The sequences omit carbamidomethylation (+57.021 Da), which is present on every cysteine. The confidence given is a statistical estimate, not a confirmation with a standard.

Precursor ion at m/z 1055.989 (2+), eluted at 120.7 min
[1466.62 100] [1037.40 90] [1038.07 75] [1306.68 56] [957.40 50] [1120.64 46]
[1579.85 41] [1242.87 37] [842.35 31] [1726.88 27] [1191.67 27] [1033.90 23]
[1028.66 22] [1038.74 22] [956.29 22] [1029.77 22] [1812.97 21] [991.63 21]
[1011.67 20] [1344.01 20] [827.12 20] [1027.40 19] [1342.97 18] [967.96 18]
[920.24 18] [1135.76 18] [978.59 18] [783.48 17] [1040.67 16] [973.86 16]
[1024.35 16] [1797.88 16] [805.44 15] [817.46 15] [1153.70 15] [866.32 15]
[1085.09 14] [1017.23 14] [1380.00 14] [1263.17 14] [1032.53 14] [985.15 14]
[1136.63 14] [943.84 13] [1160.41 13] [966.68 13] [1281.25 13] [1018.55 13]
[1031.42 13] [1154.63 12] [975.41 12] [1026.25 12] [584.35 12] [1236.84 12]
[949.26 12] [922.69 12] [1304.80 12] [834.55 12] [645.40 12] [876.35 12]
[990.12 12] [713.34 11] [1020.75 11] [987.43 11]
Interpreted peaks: y13 1466.62, y12 1306.68, y9 957.40, y10 1120.64, y14 1579.85, y8 842.35, y15 1726.88, y11 1191.67, y17++ 956.29, b16 1812.97, b9 991.63, y16 1797.88, b7 805.44, y6 584.35, y7 713.34
Call: VTLAFLCDAYDEEGVEGSK(+8.01)
Confidence: 0.99
Formula: C85[13C]6H139N19[15N]2O34S
Monoisotopic mass: 2109.9656 Da
Bond coverage: 13 of 18
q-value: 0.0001
Protein: Glycine--tRNA ligase (glyQS, A6QHA8)
Residues whose order the peaks leave open: V1-T2, G14-E16, G17-K19

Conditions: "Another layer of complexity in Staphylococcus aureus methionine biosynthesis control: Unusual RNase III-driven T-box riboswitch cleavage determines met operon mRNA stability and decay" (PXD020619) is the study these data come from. The sample material stems from Staphylococcus aureus subsp. aureus str. Newman. Proteins were cut into peptides with trypsin. Frag. method: CID. The fragment scans are low resolution (about ±0.5 m/z).